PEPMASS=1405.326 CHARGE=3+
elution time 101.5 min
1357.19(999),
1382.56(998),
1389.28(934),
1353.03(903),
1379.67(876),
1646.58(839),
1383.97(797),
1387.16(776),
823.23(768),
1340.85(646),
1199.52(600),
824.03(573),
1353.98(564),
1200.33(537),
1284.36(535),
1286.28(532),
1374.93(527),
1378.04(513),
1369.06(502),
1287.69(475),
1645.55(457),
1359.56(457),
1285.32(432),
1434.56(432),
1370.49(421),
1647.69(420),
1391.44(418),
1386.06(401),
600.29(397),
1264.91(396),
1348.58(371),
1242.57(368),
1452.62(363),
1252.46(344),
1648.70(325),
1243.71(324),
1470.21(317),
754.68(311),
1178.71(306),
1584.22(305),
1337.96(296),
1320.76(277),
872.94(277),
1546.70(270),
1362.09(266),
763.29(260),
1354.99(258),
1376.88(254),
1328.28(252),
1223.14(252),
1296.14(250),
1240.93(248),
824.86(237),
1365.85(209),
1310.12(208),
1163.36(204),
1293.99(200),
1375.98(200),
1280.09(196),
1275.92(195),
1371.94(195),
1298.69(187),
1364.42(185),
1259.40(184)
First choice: LAINSDLC[Carbamidomethyl]C[Carbamidomethyl]SSQDLEFTLQC[Carbamidomethyl]LVPDFSPPIETPGFGER picked at isotope +1
Confidence: 60%
Observed mass: 4212.956 Da (M+1 peak)
Peak labels: [(1199.52, "y11"), (1200.33, "y11 M+1"), (1284.36, "b22++"), (1286.28, "y12"), (1374.93, "y24++"), (1645.55, "y15"), (600.29, "y11++"), (1178.71, "b20++"), (1584.22, "y28++"), (872.94, "y16++"), (763.29, "y7"), (1310.12, "y23-NH3++ or y23-H2O++")]

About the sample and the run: Digested with trypsin. Tandem mass spectra were obtained by CID. Fragment tolerance: 0.5 m/z.